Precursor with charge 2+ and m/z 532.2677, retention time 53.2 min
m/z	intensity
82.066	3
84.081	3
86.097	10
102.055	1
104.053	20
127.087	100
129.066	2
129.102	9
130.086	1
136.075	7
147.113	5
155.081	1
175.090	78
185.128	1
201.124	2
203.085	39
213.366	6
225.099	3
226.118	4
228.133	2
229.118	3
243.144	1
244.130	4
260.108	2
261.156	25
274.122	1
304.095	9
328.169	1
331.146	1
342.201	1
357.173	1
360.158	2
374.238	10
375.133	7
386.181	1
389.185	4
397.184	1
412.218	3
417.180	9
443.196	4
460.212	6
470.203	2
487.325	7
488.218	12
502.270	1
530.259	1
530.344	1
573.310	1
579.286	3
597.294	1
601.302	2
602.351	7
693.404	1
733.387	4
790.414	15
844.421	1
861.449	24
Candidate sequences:
- AMAGMDLINK | 99%
Chemical formula: C44H78N12O14S2
Monoisotopic mass: 1062.5202 Da
Mass error: +0.6 ppm
Matched intensity: 64%
Backbone bonds with an ion: 8 of 9
Taxon: Dreissena polymorpha
Precursor neutral mass: 1062.521 Da
Peak assignments: {"84.081": "Imm-K-NH3", "86.097": "Imm-L/I", "104.053": "Imm-M", "129.066": "internal-AG", "129.102": "y1-H2O", "130.086": "y1-NH3", "147.113": "y1", "175.090": "a2", "201.124": "internal-DL-CO", "203.085": "b2", "228.133": "internal-IN", "229.118": "internal-DL", "243.144": "y2-H2O", "244.130": "y2-NH3", "260.108": "internal-MAG", "261.156": "y2", "274.122": "b3", "304.095": "internal-GMD", "331.146": "b4", "342.201": "internal-DLI", "360.158": "internal-MDL", "374.238": "y3", "375.133": "internal-AGMD", "417.180": "internal-GMDL", "487.325": "y4", "602.351": "y5", "733.387": "y6", "790.414": "y7", "844.421": "y8-NH3", "861.449": "y8"}

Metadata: organism=Dreissena polymorpha. Digestion was done with trypsin. Spectra from Q Exactive HF.